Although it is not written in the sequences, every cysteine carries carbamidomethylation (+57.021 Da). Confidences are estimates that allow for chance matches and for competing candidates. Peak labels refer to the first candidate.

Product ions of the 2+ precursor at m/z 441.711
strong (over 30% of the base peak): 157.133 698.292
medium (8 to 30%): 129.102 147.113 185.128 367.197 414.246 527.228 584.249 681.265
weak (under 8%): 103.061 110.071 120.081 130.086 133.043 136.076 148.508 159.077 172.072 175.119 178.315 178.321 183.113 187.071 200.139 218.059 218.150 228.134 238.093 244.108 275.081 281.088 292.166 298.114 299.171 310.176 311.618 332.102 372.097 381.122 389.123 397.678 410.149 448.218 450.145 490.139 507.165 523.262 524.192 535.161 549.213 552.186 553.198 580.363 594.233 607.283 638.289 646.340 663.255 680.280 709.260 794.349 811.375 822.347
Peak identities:
y1-18: 129.102
y1-17: 130.086
C(cam) immonium: 133.043
Y immonium: 136.076
y1: 147.113
a2: 157.133
internal NG: 172.072
b2: 185.128
internal LN-28: 200.139
internal GC: 218.059
internal LN: 228.134
internal GCG: 275.081
y2-18: 292.166
b3: 299.171
y2: 310.176
internal NGC: 332.102
y3: 367.197
internal CGY: 381.122
internal NGCG: 389.123
y7-17^2: 397.678
y4: 527.228
y5: 584.249
y6-17: 681.265
y6: 698.292
y7-17: 794.349
y7: 811.375
Top candidate: ALNGCGYK
Probability correct: 0.99
Monoisotopic mass: 881.4065 Da
Precursor neutral mass: 881.407 Da
Residues the ladder does not order: none

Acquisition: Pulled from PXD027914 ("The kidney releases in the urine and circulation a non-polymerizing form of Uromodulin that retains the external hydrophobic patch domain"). Sample details: organism: Homo sapiens; method: Orbitrap Fusion Lumos, trypsin digest, EThcD. The proteins were cleaved with trypsin. Precursors were fragmented using HCD.